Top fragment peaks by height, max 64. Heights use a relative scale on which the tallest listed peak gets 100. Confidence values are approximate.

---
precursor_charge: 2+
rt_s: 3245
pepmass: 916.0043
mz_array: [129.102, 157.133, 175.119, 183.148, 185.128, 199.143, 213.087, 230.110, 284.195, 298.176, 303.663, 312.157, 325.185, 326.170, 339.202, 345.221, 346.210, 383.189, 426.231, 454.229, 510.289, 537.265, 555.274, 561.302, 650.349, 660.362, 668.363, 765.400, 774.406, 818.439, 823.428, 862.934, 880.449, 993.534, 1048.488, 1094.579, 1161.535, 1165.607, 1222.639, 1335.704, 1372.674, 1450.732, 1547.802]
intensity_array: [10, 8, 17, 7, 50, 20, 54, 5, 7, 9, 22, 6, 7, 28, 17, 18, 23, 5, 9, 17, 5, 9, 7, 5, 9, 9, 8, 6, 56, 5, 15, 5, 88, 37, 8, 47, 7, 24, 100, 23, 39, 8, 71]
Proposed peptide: LAVPDIGATLGYVTDAVR (confidence 99%)
Theoretical neutral mass: 1829.9887 Da | Precursor mass error: +2.9 ppm | Explained intensity: 77% | Backbone bonds with an ion: 14 of 17 | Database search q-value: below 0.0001 | Protein match: Uroporphyrinogen decarboxylase (hemE, A0AB73FQT8) | Residues whose order the peaks leave open: L1-A2, T14-D15, A16-V17
Peak labels: 157.133: a(2), 175.119: y(1), 185.128: b(2), 213.087: int PD, 230.110: int GAT, 284.195: b(3), 312.157: int VPD, 326.170: int PDI, 345.221: y(3), 383.189: int AVPD, 454.229: int PDIGA, 555.274: int PDIGAT, 561.302: y(5), 660.362: y(6), 668.363: y(13)++, 765.400: y(15)-H2O++, 774.406: y(15)++, 823.428: y(7), 880.449: y(8), 993.534: y(9), 1094.579: y(10), 1165.607: y(11), 1222.639: y(12), 1335.704: y(13), 1450.732: y(14), 1547.802: y(15)

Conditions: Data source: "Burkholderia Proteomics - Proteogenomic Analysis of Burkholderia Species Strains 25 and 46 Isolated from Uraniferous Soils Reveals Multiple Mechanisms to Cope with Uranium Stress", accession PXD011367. Taxon: Burkholderia sp. H5.7(2011). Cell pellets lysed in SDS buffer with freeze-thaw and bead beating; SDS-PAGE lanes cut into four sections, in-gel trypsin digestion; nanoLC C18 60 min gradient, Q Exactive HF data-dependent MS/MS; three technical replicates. The sample: strain: SRS-46; genome: SAMN08567954; material: cells; treatment: uranyl nitrate; dose: 1000 µM uranium; time: 1 day; medium: 4 M medium with 0.04% yeast extract. Digestion of the proteins employed trypsin.